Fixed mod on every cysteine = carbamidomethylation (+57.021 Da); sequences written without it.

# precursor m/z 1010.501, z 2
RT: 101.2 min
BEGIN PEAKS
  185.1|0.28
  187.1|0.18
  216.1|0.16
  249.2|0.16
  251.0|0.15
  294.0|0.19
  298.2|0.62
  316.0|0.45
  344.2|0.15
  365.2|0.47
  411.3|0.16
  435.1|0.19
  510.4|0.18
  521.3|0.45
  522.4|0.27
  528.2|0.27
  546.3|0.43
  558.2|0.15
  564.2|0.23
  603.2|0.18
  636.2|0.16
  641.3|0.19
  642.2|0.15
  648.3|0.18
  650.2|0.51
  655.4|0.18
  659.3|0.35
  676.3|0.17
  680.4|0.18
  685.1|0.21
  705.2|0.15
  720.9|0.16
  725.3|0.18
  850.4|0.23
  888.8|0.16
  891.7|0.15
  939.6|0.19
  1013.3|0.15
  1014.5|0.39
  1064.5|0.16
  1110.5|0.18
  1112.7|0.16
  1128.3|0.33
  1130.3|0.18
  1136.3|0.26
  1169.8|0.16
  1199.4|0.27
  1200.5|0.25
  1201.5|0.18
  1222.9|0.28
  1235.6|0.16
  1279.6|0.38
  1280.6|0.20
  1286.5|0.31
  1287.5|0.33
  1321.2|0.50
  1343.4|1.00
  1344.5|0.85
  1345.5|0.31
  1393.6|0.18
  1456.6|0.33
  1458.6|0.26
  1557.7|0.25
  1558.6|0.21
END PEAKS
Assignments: 185.1 -> b_2-H2O | 294.0 -> y_2 | 316.0 -> b_3 | 365.2 -> y_3 | 435.1 -> a_4 | 521.3 -> y_5 | 564.2 -> b_5 | 650.2 -> y_6 | 659.3 -> b_6-H2O | 850.4 -> y_8 | 1013.3 -> y_9 | 1128.3 -> y_10 | 1199.4 -> y_11 | 1200.5 -> y_11 13C | 1286.5 -> y_12 | 1343.4 -> y_13 | 1344.5 -> y_13 13C | 1456.6 -> y_14 | 1557.7 -> y_15 | 1558.6 -> y_15 13C
Leading candidate: TTIFTLGSADYTVEGVAM[+15.9949]K
Confidence in the match: 99%
Intensity explained: 43%
Protein match: Copper amine oxidase domain protein (HMPREF0389_01225, D6GSY8)
Organism: Filifactor alocis
Observed mass: 2018.987 Da
Residues whose order the peaks leave open: T1-I3, T12-V13, G15-V16, M18-K19

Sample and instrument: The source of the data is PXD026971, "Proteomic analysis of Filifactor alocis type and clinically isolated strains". This one is from Filifactor alocis. Sample details: material: cells; medium: fastidious anaerobe agar; time: 3 days; extract: tryptic digest (PreOmics iST). Peptides were generated by digestion with trypsin. Fragmentation: HCD; instrument: Orbitrap Fusion. Low-resolution MS/MS; allow 0.5 m/z on fragment masses.